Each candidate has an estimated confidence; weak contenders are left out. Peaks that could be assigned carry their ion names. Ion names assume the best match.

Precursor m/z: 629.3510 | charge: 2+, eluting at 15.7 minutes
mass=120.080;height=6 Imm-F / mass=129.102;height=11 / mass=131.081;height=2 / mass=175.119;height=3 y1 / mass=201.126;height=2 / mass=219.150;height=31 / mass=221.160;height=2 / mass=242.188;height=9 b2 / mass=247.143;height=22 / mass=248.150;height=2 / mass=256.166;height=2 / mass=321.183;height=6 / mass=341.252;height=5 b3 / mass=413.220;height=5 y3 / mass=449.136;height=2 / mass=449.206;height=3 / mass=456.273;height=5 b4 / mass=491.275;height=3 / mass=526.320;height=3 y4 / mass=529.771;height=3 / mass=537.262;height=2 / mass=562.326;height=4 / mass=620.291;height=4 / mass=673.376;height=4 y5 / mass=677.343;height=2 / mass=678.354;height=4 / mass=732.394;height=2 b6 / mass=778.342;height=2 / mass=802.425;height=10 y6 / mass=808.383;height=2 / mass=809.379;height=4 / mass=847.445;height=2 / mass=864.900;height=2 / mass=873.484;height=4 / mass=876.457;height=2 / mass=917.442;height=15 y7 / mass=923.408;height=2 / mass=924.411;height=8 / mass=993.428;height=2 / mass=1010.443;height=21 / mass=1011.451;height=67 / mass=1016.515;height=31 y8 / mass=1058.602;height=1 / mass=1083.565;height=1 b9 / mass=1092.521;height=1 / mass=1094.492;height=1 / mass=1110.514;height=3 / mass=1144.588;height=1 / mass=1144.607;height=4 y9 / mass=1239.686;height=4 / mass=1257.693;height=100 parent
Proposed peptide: LKVDEFITHR - 90%; IKVDEFITHR - 10%
Mass alone cannot separate the I and L versions.
PTMs: none
Molecular formula: C57H92N16O16
Theoretical neutral mass: 1256.6877 Da
Error: -0.2 ppm
Share of listed intensity explained: 47%
Order not fixed by the main ion series: T8-H9
Likely interfering peptide: FVSDMDAGLSSK (2+), giving b2 247.143, y7 677.343, y8 808.383, y9 923.408, y10 1010.443

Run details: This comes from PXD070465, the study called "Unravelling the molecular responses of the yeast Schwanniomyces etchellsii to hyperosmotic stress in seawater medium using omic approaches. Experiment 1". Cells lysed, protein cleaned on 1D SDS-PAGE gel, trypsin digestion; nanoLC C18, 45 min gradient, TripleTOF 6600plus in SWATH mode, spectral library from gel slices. Recorded for this sample: organism: Schwanniomyces etchellsii; strain: CECT 11406; material: yeast cells. Protease for the digest: trypsin. The measurements were made on TripleTOF 6600+.